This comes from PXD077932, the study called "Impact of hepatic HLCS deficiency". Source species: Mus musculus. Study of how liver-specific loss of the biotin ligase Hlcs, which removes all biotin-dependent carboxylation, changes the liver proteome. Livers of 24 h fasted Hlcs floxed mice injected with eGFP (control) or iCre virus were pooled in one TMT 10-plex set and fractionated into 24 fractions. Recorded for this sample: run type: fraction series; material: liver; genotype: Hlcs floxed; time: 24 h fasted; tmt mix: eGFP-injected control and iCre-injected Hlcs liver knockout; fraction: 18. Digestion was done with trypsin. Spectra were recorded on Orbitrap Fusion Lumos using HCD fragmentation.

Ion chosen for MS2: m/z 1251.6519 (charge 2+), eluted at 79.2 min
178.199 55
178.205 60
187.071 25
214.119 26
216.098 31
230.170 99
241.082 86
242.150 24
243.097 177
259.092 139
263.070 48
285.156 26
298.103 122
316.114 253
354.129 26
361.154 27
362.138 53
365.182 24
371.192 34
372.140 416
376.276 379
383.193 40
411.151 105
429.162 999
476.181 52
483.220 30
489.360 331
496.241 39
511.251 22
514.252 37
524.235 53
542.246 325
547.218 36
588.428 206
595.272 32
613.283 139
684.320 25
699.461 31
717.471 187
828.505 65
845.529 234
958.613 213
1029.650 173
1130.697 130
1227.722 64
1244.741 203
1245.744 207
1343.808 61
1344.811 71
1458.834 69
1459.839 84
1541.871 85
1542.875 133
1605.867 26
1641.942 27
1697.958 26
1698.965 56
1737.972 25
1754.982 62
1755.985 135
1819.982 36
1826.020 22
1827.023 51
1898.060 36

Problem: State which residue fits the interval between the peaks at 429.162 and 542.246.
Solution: With a residue mass of 113.084, leucine or isoleucine (L/I) matches the gap of 113.084.

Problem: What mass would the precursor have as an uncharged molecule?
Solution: Take the m/z, subtract 1.00728, multiply what remains by 2, and you get 2501.289 Da.

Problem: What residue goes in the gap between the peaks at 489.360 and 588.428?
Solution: The spacing of 99.068 matches valine (V), whose residue mass is 99.068.

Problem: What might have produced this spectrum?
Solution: [Acetyl]-AEEGIAAGGVM[Oxidation]DVNTALQEVLK[TMT6plex] (almost certain)

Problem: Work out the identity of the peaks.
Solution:
- y1+ +K[TMT6plex], 376.276
- y2+ +L, 489.360
- y3+ +V, 588.428
- y4+ +E, 717.471
- y5+ +Q, 845.529
- y6+ +L, 958.613
- y7+ +A, 1029.650
- y8+ +T, 1130.697
- y9+ +N, 1244.741
- y10+ +V, 1343.808
- y11+ +D, 1458.834
- y12+ +M[Oxidation], 1605.867
- b2+ +[Acetyl]-AE, 243.097
- b3+ +E, 372.140
- b4+ +G, 429.162
- b5+ +I, 542.246
- b6+ +A, 613.283
- b7+ +A, 684.320
- y4-H2O+, 699.461
- y5-NH3+, 828.505
- y9-NH3+, 1227.722
- y12-CH4SO+, 1541.871
- y14-CH4SO+, 1697.958
- y15-CH4SO+, 1754.982
- y16-CH4SO+, 1826.020
- b3-H2O+, 354.129
- b4-H2O+, 411.151
- b5-H2O+, 524.235
- b6-H2O+, 595.272
- a5+, 514.252
- internal EG, 187.071
- internal VN, 214.119
- internal NT, 216.098
- internal EE-H2O, 241.082
- internal LQ, 242.150
- internal EE, 259.092
- internal M[Oxidation]D, 263.070
- internal AGGV, 285.156
- internal EEG-H2O, 298.103
- internal EEG, 316.114
- internal GGVM[Oxidation], 361.154
- internal VM[Oxidation]D, 362.138
- internal LQE, 371.192
- internal M[Oxidation]DVN, 476.181
- whole tag, 230.170
- y9+ 13C, 1245.744
- y10+ 13C, 1344.811
- y11+ 13C, 1459.839
- y12-CH4SO+ 13C, 1542.875

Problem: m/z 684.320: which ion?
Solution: m/z 684.320 is assigned as b7+, that is, the first 7 residues (AEEGIAA), charge 1+.

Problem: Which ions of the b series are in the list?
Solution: b2, b3, b4, b5, b6 and b7.

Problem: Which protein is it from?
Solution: Small ribosomal subunit protein eS12 (Rps12, P63323), residues 2 to 23.